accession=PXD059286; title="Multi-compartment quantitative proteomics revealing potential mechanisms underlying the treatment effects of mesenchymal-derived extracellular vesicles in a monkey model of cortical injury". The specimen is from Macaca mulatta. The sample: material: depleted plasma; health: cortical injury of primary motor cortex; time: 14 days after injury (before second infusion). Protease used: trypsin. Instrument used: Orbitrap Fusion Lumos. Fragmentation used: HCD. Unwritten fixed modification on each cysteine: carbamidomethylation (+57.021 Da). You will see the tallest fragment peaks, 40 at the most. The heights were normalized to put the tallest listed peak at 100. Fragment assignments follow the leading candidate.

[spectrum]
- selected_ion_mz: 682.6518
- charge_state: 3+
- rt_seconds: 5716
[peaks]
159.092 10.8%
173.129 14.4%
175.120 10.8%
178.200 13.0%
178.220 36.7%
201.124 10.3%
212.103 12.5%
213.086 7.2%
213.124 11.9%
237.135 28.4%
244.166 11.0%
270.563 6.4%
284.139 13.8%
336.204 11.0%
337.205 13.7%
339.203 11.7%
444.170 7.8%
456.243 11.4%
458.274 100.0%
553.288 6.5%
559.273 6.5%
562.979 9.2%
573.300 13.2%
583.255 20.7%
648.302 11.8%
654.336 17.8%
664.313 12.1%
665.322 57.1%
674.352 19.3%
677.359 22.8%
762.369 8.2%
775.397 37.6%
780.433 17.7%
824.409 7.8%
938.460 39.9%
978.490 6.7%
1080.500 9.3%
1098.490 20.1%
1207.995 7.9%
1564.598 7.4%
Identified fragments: {"175.120": "y1 +R", "458.274": "y4 +PSV", "573.300": "y5 +D", "674.352": "y6 +T", "775.397": "y7 +T", "938.460": "y8 +Y", "1098.490": "y9 +C", "212.103": "b2 +NP", "665.322": "b7", "648.302": "b7-NH3", "213.086": "internal PD", "284.139": "internal PW", "339.203": "internal PVAA", "444.170": "internal PWC", "159.092": "immonium W"}
Top candidate: NPDPVAAPWCYTTDPSVR [secure]
Mods: only the fixed ones | Theoretical neutral mass: 2044.9313 Da | Error: +1.1 ppm | Intensity explained: 53% | Measured neutral mass: 2044.934 Da